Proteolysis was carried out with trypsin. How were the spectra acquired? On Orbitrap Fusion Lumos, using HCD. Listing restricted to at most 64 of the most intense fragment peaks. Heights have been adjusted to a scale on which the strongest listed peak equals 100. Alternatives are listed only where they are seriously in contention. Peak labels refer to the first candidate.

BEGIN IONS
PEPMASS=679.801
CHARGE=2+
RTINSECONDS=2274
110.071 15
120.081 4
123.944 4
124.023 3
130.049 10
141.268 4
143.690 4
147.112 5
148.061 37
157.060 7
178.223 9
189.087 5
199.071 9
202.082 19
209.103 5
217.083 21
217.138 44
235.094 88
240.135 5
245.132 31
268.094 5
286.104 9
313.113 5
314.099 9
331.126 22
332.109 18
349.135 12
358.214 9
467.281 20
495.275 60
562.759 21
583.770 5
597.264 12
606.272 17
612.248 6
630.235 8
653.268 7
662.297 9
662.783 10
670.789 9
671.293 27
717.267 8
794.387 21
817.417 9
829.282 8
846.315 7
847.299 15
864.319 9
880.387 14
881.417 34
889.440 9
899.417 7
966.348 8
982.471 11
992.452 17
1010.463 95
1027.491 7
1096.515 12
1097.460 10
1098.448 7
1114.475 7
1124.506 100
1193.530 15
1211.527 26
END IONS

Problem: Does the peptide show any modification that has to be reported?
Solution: No.

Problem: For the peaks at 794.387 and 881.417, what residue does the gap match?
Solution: The gap comes to 87.030. The residue that fits is serine (S), residue mass 87.032.

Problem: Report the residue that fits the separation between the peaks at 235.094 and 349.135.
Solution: Between the peaks lies a gap of 114.041, matching asparagine (N), for which the residue mass is 114.043.

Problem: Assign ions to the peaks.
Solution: imm H (110.071) | y1-18 (130.049) | y1 (148.061) | int. NS (202.082) | y2-18 (217.083) | a2 (217.138) | y2 (235.094) | b2 (245.132) | y3-18 (331.126) | y3-17 (332.109) | y3 (349.135) | b3 (358.214) | a4 (467.281) | b4 (495.275) | b10^2+ (562.759) | b11-18^2+ (597.264) | b11^2+ (606.272) | int. PSDSEN (630.235) | precursor-18^2+ (670.789) | precursor-17^2+ (671.293) | b7 (794.387) | y8-18 (846.315) | y8-17 (847.299) | y8 (864.319) | b8 (881.417) | a9 (982.471) | b9-18 (992.452) | b9 (1010.463) | a10 (1096.515) | y10-17 (1097.460) | y10 (1114.475) | b10 (1124.506) | b11-18 (1193.530) | b11 (1211.527)

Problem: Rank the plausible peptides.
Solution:
1. MLIHPSDSENSE: 0.99

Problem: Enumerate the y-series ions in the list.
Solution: y1, y2, y3, y8 and y10.

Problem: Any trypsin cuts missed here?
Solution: No missed cleavages.